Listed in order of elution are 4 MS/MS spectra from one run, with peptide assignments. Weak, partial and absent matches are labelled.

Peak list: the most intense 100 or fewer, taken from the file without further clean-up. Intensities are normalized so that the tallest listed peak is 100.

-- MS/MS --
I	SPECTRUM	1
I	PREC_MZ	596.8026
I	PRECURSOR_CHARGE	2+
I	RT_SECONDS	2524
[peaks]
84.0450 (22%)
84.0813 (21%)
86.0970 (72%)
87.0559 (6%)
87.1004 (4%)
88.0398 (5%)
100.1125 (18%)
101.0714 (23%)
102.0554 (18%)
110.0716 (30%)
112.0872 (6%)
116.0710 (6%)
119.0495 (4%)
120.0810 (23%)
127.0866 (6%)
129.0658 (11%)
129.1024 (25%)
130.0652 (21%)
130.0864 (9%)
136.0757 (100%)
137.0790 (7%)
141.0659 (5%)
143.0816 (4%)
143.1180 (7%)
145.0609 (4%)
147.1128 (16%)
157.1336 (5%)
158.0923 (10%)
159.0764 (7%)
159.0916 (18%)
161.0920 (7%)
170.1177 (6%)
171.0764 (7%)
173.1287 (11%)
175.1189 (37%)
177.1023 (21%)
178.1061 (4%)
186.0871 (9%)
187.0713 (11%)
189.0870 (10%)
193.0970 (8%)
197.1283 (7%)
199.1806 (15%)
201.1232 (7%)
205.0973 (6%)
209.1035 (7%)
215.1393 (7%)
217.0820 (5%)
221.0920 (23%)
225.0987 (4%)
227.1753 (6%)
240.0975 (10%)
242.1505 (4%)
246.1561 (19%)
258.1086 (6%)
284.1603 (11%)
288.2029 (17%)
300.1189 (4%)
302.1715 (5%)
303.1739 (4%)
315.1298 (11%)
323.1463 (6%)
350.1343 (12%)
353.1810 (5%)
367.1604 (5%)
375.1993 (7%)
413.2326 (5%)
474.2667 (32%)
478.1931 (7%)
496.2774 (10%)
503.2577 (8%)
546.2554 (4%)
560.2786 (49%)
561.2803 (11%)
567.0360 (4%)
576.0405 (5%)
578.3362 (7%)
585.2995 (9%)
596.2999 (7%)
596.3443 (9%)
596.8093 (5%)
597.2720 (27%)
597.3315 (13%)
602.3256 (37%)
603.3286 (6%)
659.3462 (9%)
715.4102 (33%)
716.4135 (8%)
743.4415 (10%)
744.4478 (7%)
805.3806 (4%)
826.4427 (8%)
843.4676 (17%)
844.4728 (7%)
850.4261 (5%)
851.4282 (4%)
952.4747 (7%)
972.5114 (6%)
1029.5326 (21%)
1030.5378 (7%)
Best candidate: YGEQLQGELR, probability 99%
Identified fragments:
* 175.1189 = y1
* 288.2029 = y2
* 474.2667 = y4
* 602.3256 = y5
* 715.4102 = y6
* 843.4676 = y7
* 972.5114 = y8
* 1029.5326 = y9
* 221.0920 = b2
* 350.1343 = b3
* 478.1931 = b4
* 158.0923 = y1-NH3
* 585.2995 = y5-NH3
* 826.4427 = y7-NH3
* 413.2326 = y7-H2O++
* 193.0970 = a2
* 315.1298 = internal-GEQ
* 84.0450 = immonium E-H2O
* 86.0970 = immonium L/I
* 101.0714 = immonium Q
* 102.0554 = immonium E
* 112.0872 = immonium R-NH3
* 136.0757 = immonium Y
* 87.1004 = immonium L/I isotope
* 137.0790 = immonium Y isotope
* 603.3286 = y5 isotope
* 716.4135 = y6 isotope
* 844.4728 = y7 isotope
* 1030.5378 = y9 isotope

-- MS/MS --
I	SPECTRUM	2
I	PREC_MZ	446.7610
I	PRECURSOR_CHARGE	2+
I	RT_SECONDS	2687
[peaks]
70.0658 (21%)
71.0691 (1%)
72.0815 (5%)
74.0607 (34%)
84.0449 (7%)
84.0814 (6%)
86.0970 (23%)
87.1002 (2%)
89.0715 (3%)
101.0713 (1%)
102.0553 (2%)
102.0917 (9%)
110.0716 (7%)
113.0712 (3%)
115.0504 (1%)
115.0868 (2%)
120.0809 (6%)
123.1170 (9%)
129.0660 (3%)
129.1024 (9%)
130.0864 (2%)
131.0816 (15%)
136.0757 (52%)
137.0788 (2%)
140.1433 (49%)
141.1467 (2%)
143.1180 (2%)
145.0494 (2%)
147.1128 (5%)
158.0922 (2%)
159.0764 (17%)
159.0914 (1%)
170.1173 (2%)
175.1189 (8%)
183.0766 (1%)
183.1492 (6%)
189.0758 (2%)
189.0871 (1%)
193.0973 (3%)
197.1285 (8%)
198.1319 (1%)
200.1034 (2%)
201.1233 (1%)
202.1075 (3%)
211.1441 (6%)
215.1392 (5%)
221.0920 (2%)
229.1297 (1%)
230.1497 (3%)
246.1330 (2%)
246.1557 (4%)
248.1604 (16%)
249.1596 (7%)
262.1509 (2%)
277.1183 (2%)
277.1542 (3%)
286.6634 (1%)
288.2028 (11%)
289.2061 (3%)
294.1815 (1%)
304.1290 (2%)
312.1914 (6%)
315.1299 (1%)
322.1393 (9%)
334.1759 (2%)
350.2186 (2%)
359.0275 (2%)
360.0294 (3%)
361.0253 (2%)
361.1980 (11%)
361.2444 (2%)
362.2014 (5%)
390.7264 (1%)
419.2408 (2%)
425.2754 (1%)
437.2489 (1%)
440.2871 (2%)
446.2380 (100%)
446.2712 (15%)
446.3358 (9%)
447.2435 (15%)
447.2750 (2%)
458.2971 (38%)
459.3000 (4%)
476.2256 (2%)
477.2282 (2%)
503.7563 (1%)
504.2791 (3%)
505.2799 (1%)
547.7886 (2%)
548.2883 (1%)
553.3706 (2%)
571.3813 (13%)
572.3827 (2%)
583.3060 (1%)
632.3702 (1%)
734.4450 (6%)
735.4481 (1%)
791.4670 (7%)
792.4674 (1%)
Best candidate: TGYLPITK, probability 99%
Identified fragments:
* 147.1128 = y1
* 248.1604 = y2
* 361.2444 = y3
* 458.2971 = y4
* 571.3813 = y5
* 734.4450 = y6
* 791.4670 = y7
* 159.0764 = b2
* 322.1393 = b3
* 129.1024 = y1-H2O
* 130.0864 = y1-NH3
* 230.1497 = y2-H2O
* 440.2871 = y4-H2O
* 553.3706 = y5-H2O
* 304.1290 = b3-H2O
* 74.0607 = a1
* 131.0816 = a2
* 183.1492 = internal-LP-CO
* 193.0973 = internal-GY-CO
* 197.1285 = internal-IT-H2O
* 211.1441 = internal-LP
* 215.1392 = internal-IT
* 221.0920 = internal-GY
* 249.1596 = internal-YL-CO
* 277.1542 = internal-YL
* 294.1815 = internal-PIT-H2O
* 312.1914 = internal-PIT
* 334.1759 = internal-GYL
* 425.2754 = internal-LPIT
* 70.0658 = immonium P
* 84.0814 = immonium K-NH3
* 86.0970 = immonium L/I
* 136.0757 = immonium Y
* 71.0691 = immonium P isotope
* 87.1002 = immonium L/I isotope
* 137.0788 = immonium Y isotope
* 198.1319 = internal-IT-H2O isotope
* 459.3000 = y4 isotope
* 572.3827 = y5 isotope
* 735.4481 = y6 isotope
* 792.4674 = y7 isotope

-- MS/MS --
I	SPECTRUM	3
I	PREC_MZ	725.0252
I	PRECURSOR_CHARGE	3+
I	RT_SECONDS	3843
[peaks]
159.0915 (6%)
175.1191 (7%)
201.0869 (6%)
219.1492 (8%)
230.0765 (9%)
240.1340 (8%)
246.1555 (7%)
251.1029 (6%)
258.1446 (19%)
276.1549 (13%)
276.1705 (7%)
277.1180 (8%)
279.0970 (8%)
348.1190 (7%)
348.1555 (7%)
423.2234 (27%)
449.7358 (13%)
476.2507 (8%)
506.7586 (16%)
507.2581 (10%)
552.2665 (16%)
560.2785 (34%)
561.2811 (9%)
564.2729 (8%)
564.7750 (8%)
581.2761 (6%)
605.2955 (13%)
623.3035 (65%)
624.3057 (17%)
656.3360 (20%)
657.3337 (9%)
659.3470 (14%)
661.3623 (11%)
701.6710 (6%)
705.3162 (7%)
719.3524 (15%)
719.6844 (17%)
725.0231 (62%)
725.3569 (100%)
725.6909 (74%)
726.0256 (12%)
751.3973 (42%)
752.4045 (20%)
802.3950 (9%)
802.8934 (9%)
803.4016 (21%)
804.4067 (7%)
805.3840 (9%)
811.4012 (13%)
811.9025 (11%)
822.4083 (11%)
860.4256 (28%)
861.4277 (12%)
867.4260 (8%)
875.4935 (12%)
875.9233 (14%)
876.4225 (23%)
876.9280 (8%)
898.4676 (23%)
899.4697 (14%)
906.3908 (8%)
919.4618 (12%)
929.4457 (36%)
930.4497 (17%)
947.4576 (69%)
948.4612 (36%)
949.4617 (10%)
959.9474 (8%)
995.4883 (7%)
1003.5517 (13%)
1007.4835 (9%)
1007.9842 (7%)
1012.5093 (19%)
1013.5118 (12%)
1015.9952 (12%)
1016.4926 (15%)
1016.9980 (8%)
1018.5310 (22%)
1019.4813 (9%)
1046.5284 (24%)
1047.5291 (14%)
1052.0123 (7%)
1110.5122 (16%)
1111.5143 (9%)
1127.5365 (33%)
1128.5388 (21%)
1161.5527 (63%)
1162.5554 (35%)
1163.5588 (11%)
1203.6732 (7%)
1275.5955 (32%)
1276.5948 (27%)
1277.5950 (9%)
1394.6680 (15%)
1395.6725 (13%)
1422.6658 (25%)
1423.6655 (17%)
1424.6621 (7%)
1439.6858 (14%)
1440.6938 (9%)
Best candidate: AAIERDFGSVDNFKAEFEK, probability 99%
Identified fragments:
* 276.1549 = y2
* 423.2234 = y3
* 552.2665 = y4
* 623.3035 = y5
* 751.3973 = y6
* 898.4676 = y7
* 449.7358 = y7++
* 1012.5093 = y8
* 506.7586 = y8++
* 1127.5365 = y9
* 564.2729 = y9++
* 1015.9952 = y17++
* 656.3360 = b6
* 803.4016 = b7
* 860.4256 = b8
* 947.4576 = b9
* 1046.5284 = b10
* 1161.5527 = b11
* 581.2761 = b11++
* 1275.5955 = b12
* 1422.6658 = b13
* 811.4012 = b15++
* 875.9233 = b16++
* 258.1446 = y2-H2O
* 605.2955 = y5-H2O
* 995.4883 = y8-NH3
* 1110.5122 = y9-NH3
* 1007.4835 = y17-NH3++
* 929.4457 = b9-H2O
* 802.3950 = b15-H2O++
* 919.4618 = a9
* 1018.5310 = a10
* 1394.6680 = a13
* 719.3524 = precursor-NH3+++
* 725.0231 = precursor+++
* 201.0869 = internal-AE
* 230.0765 = internal-DN
* 276.1705 = internal-FK
* 277.1180 = internal-EF
* 348.1555 = internal-AEF
* 476.2507 = internal-FKAE
* 507.2581 = y8++ isotope
* 564.7750 = y9++ isotope
* 624.3057 = y5 isotope
* 657.3337 = b6 isotope
* 719.6844 = precursor-NH3+++ isotope
* 725.3569 = precursor+++ isotope
* 725.6909 = precursor+++ 2nd isotope
* 726.0256 = precursor+++ 3rd isotope
* 752.4045 = y6 isotope
* 802.8934 = b15-H2O++ isotope
* 804.4067 = b7 isotope
* 811.9025 = b15++ isotope
* 861.4277 = b8 isotope
* 876.4225 = b16++ isotope
* 876.9280 = b16++ 2nd isotope
* 899.4697 = y7 isotope
* 930.4497 = b9-H2O isotope
* 948.4612 = b9 isotope
* 949.4617 = b9 2nd isotope
* 1007.9842 = y17-NH3++ isotope
* 1013.5118 = y8 isotope
* 1016.4926 = y17++ isotope
* 1016.9980 = y17++ 2nd isotope
* 1047.5291 = b10 isotope
* 1111.5143 = y9-NH3 isotope
* 1128.5388 = y9 isotope
* 1162.5554 = b11 isotope
* 1163.5588 = b11 2nd isotope
* 1276.5948 = b12 isotope
* 1277.5950 = b12 2nd isotope
* 1395.6725 = a13 isotope
* 1423.6655 = b13 isotope
* 1424.6621 = b13 2nd isotope

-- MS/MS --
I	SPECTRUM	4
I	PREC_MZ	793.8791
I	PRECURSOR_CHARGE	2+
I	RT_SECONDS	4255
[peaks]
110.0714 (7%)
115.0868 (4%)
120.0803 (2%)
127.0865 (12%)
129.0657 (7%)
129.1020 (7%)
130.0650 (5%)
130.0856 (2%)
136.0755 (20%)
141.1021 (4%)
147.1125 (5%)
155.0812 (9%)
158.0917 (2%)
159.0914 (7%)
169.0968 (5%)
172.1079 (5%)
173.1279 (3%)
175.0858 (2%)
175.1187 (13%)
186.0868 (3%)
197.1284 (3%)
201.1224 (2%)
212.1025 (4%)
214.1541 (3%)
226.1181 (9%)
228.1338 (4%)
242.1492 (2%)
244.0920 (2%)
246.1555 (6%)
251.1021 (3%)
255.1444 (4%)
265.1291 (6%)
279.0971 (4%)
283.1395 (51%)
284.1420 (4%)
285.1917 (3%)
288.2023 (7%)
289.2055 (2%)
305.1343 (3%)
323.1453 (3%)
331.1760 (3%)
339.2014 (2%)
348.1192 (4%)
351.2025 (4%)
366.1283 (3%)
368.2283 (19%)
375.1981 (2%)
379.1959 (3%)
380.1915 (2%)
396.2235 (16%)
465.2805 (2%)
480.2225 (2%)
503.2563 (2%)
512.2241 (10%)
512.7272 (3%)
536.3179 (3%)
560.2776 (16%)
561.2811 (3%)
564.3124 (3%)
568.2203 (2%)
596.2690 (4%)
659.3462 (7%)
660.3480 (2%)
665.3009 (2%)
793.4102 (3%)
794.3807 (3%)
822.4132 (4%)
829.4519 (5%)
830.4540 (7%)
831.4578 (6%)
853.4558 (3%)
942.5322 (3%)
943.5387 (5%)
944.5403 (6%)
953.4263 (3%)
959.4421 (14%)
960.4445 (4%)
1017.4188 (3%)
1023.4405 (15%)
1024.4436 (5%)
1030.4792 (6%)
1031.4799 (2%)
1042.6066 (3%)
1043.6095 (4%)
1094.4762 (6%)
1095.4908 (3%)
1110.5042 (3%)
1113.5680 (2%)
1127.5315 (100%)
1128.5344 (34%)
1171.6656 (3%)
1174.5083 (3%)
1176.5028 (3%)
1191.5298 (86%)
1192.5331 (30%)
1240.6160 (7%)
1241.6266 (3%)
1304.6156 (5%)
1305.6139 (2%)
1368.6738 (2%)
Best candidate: GPQLPAPNMLM(ox)MDR, probability 65% or GPQLPAPNMLMM(ox)DR, probability 35%
Identified fragments for the first candidate:
* 175.1187 = y1
* 568.2203 = y4
* 1023.4405 = y8
* 512.2241 = y8++
* 1094.4762 = y9
* 1191.5298 = y10
* 596.2690 = y10++
* 1304.6156 = y11
* 155.0812 = b2
* 283.1395 = b3
* 396.2235 = b4
* 564.3124 = b6
* 158.0917 = y1-NH3
* 959.4421 = y8-CH4SO
* 480.2225 = y8-CH4SO++
* 1030.4792 = y9-CH4SO
* 1127.5315 = y10-CH4SO
* 1174.5083 = y10-NH3
* 1240.6160 = y11-CH4SO
* 1368.6738 = y12-CH4SO
* 265.1291 = b3-H2O
* 379.1959 = b4-NH3
* 127.0865 = a2
* 255.1444 = a3
* 368.2283 = a4
* 536.3179 = a6
* 339.2014 = internal-PQL
* 380.1915 = internal-PAPN
* 284.1420 = b3 isotope
* 512.7272 = y8++ isotope
* 960.4445 = y8-CH4SO isotope
* 1024.4436 = y8 isotope
* 1031.4799 = y9-CH4SO isotope
* 1128.5344 = y10-CH4SO isotope
* 1192.5331 = y10 isotope
* 1241.6266 = y11-CH4SO isotope
* 1305.6139 = y11 isotope

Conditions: The proteins underwent trypsin digestion. Recorded with HCD fragmentation (instrument: Q Exactive HF).